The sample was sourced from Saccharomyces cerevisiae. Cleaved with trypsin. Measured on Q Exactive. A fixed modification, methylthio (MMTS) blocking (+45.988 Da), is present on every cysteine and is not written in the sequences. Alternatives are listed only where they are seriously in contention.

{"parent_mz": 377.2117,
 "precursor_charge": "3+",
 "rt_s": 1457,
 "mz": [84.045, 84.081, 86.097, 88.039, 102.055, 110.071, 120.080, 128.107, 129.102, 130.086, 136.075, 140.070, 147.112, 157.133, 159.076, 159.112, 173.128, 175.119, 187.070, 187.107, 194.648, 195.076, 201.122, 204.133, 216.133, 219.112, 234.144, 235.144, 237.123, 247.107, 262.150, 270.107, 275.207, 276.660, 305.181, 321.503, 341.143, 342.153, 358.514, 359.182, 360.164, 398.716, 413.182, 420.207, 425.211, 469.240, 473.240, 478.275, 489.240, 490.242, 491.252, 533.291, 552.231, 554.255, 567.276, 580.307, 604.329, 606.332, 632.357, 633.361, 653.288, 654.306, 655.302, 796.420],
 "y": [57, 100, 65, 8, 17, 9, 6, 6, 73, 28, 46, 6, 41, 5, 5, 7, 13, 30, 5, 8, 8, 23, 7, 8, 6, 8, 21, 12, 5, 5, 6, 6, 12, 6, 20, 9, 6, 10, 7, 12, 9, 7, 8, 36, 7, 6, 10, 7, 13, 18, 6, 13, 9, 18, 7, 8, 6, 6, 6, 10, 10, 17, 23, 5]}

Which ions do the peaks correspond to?
84.081 is immonium K-NH3, 86.097 is immonium L/I, 88.039 is immonium D, 129.102 is b2++, 130.086 is y1-NH3, 147.112 is y1, 216.133 is y2-H2O, 234.144 is y2, 270.107 is internal PGD, 305.181 is y3, 341.143 is internal PGDA, 420.207 is y4, 533.291 is y5, 580.307 is b6-NH3, 604.329 is y6

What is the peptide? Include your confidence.
  KKPGDALDASK - firm, 99%

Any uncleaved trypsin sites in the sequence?
1 found, after K1.